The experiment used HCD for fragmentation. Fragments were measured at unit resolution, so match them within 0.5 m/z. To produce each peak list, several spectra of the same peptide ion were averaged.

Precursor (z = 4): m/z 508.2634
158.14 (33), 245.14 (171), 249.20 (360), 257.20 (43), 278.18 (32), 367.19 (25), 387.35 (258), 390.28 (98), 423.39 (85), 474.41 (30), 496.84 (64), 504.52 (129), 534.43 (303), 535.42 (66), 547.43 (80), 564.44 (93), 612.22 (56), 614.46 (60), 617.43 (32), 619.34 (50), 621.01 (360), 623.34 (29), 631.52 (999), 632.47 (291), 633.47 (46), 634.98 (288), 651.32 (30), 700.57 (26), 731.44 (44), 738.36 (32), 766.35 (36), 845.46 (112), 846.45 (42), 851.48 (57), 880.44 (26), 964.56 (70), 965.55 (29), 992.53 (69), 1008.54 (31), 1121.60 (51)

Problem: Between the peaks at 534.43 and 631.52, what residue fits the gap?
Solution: Taking the difference yields 97.09, in agreement with proline (P), residue mass 97.05.

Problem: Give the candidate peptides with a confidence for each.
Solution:
#1 LYILDHHDNFMPFLVR: near certain, 99%

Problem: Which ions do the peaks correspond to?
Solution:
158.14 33 y_1-NH3
245.14 171 n/a
249.20 360 a_2
257.20 43 y_2-NH3
278.18 32 n/a
367.19 25 n/a
387.35 258 y_3
390.28 98 b_3
423.39 85 n/a
474.41 30 n/a
496.84 64 n/a
504.52 129 n/a
534.43 303 y_4
535.42 66 y_4 iso1
547.43 80 n/a
564.44 93 n/a
612.22 56 n/a
614.46 60 y_5-NH3
617.43 32 n/a
619.34 50 n/a
621.01 360 n/a
623.34 29 n/a
631.52 999 y_5
632.47 291 y_5 iso1
633.47 46 n/a
634.98 288 b_10(2+)
651.32 30 n/a
700.57 26 b_11(2+)
731.44 44 n/a
738.36 32 n/a
766.35 36 n/a
845.46 112 n/a
846.45 42 n/a
851.48 57 n/a
880.44 26 n/a
964.56 70 n/a
965.55 29 n/a
992.53 69 n/a
1008.54 31 n/a
1121.60 51 b_9